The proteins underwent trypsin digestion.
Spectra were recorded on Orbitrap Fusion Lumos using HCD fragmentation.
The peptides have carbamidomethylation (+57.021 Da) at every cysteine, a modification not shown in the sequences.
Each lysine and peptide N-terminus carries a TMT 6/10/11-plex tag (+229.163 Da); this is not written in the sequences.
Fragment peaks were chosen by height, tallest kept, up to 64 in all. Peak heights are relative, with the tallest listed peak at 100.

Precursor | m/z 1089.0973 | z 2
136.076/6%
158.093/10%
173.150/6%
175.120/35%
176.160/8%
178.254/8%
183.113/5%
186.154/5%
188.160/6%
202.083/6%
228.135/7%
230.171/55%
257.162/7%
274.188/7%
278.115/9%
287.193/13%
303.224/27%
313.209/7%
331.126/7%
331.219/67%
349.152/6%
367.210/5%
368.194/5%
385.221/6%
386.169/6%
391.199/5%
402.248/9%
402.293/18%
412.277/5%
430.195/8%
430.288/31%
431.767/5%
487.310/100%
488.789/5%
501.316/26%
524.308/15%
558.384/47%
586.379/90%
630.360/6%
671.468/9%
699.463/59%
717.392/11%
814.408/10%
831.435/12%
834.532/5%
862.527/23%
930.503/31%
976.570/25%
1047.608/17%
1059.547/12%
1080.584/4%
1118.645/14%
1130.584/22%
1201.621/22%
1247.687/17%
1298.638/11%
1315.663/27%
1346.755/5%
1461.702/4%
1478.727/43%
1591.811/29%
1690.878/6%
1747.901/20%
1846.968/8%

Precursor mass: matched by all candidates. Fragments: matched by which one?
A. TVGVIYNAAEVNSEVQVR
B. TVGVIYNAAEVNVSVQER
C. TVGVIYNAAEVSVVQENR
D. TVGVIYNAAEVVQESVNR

Option: A; peptide: TVGVIYNAAEVNSEVQVR.

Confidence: 99%
Labelled peaks: 136.076 is Y immonium | 158.093 is y1-NH3 | 175.120 is y1 | 202.083 is internal NS | 228.135 is internal VQ | 230.171 is tag ion | 257.162 is y2-NH3 | 274.188 is y2 | 278.115 is internal YN | 303.224 is a1 | 331.126 is internal NSE | 331.219 is b1 | 349.152 is internal YNA | 385.221 is y3-NH3 | 386.169 is internal NAAE | 391.199 is internal IYN | 402.248 is y3 | 402.293 is a2 | 412.277 is b2-H2O | 430.195 is internal EVNS | 430.288 is b2 | 487.310 is b3 | 501.316 is y4 | 558.384 is a4 | 586.379 is b4 | 630.360 is y5 | 671.468 is a5 | 699.463 is b5 | 717.392 is y6 | 814.408 is y7-NH3 | 831.435 is y7 | 834.532 is a6 | 862.527 is b6 | 930.503 is y8 | 976.570 is b7 | 1047.608 is b8 | 1059.547 is y9 | 1080.584 is precursor-NH3++ | 1118.645 is b9 | 1130.584 is y10 | 1201.621 is y11 | 1247.687 is b10 | 1298.638 is y12-NH3 | 1315.663 is y12 | 1346.755 is b11 | 1461.702 is y13-NH3 | 1478.727 is y13 | 1591.811 is y14 | 1690.878 is y15 | 1747.901 is y16 | 1846.968 is y17